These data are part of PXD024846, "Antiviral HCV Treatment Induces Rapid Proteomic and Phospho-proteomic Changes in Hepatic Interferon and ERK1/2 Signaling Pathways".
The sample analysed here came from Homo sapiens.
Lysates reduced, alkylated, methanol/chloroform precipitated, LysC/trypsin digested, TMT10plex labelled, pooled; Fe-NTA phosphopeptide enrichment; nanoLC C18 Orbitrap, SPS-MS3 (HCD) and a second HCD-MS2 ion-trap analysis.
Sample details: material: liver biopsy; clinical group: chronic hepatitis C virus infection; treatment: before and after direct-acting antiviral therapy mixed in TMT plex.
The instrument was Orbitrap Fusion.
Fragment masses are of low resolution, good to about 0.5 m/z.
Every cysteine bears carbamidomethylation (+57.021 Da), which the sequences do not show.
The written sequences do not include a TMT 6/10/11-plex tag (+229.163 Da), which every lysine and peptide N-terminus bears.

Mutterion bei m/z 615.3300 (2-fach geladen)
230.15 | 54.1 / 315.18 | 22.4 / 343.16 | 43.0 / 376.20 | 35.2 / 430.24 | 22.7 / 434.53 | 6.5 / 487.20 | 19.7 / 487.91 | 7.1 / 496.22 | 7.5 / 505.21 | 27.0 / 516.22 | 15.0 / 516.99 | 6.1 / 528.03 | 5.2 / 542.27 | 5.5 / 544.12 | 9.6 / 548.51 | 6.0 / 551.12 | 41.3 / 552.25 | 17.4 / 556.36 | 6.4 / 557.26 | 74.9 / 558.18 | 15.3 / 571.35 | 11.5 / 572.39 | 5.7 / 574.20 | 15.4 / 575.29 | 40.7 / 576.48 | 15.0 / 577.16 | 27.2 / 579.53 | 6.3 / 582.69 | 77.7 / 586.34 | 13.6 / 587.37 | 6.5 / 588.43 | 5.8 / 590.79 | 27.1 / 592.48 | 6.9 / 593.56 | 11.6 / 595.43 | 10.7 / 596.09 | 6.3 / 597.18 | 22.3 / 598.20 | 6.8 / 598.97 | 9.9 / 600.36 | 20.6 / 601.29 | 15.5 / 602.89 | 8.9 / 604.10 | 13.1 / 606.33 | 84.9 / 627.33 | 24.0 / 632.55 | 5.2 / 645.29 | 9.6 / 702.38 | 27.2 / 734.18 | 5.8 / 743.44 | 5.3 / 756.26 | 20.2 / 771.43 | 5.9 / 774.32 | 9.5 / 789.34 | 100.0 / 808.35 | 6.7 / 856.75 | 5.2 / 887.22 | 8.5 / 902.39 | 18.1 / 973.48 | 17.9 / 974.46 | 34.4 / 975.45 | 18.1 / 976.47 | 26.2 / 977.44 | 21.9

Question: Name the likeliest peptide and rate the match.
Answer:
1) ISGAS[Phospho]EK (0.99)

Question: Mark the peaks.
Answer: 376.20 = y1, 505.21 = y2, 887.22 = y6, 343.16 = b1, 430.24 = b2, 487.20 = b3, 574.20 = y3-H3PO4, 645.29 = y4-H3PO4, 702.38 = y5-H3PO4, 789.34 = y6-H3PO4, 627.33 = b5-H3PO4, 756.26 = b6-H3PO4, 315.18 = a1, 606.33 = precursor-H2O²⁺